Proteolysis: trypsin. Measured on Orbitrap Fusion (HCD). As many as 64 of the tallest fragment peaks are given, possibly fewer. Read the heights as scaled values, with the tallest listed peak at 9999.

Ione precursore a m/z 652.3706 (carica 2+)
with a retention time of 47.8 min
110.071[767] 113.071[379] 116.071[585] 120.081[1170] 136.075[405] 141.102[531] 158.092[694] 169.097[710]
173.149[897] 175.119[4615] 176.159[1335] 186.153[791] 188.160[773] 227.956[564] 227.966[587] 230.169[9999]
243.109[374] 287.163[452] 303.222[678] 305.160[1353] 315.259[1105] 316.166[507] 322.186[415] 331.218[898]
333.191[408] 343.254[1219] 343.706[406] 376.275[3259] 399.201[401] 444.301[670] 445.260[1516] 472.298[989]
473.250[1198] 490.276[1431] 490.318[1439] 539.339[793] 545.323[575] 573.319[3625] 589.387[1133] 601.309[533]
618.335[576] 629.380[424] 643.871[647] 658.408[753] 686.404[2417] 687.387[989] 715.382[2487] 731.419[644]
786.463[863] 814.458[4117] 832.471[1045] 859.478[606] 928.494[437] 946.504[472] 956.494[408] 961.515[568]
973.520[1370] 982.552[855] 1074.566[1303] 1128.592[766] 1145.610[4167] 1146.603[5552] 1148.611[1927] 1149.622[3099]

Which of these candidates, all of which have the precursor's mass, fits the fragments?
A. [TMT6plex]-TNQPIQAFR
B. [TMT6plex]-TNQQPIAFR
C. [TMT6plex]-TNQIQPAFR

The answer is C, [TMT6plex]-TNQIQPAFR.

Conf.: high
Peak annotations: 230.17: intact tag, 175.12: y1, 814.46: b5, 573.32: b3, 686.40: b4, 445.26: b2, 490.28: y4, 973.52: y8, 305.16: y2-17, 473.25: y4-17, 120.08: imm. F, 331.22: b1, 786.46: a5, 982.55: b7, 658.41: a4, 158.09: y1-17, 303.22: a1, 731.42: y6, 859.48: y7, 618.34: y5, 545.32: a3, 601.31: y5-17, 316.17: internal-PAF, 322.19: y2, 956.49: y8-17